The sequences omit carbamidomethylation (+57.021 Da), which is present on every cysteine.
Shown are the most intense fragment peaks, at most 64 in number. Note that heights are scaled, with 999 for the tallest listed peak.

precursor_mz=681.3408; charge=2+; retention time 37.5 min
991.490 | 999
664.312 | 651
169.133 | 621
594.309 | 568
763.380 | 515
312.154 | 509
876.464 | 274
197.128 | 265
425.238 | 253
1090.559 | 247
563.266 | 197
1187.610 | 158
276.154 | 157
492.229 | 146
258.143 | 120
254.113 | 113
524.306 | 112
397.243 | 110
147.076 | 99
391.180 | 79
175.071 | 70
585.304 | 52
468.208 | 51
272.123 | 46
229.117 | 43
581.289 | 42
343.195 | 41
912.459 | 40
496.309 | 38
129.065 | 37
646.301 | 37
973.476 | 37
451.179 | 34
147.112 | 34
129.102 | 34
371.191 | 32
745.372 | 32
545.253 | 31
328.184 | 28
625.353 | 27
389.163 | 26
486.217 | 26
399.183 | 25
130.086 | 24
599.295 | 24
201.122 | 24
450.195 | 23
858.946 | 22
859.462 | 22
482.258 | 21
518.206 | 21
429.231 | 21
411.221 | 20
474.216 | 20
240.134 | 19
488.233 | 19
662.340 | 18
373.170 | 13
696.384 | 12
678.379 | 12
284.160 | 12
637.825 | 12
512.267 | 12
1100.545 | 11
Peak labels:
y1 147.112
y2 276.154
y3 391.180
y4 492.229
y5 563.266
y6 664.312
y7 763.380
y8 876.464
y9 991.490
y10 1090.559
y11 1187.610
y11^2+ 594.309
y12^2+ 637.825
b2 175.071
b3 272.123
b4 371.191
b5 486.217
b6 599.295
y1-H2O 129.102
y1-NH3 130.086
y2-H2O 258.143
y3-H2O 373.170
y4-H2O 474.216
y5-H2O 545.253
y6-H2O 646.301
y7-H2O 745.372
y9-H2O 973.476
y11-H2O^2+ 585.304
b3-H2O 254.113
b5-H2O 468.208
b6-H2O 581.289
a2 147.076
a4 343.195
int PV-CO 169.133
int PV 197.128
int VT 201.122
int DL 229.117
int SPV 284.160
int PVD 312.154
int VDL 328.184
int TATD 389.163
int SPVD 399.183
int PVDL 425.238
int DLVT 429.231
int PVDLV 524.306
int PVDLVT 625.353
Match: SSPVDLVTATDQ(+0.98)K
Estimated probability: 99%
Chemical formula: C57H96N14O24 | Calculated monoisotopic mass: 1360.6722 Da | Precursor mass error: -3.8 ppm | Bond coverage: 12 of 12 | Taxon: Homo sapiens

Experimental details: The biological material was derived from Homo sapiens. Enzyme: trypsin. The method of fragmentation was HCD.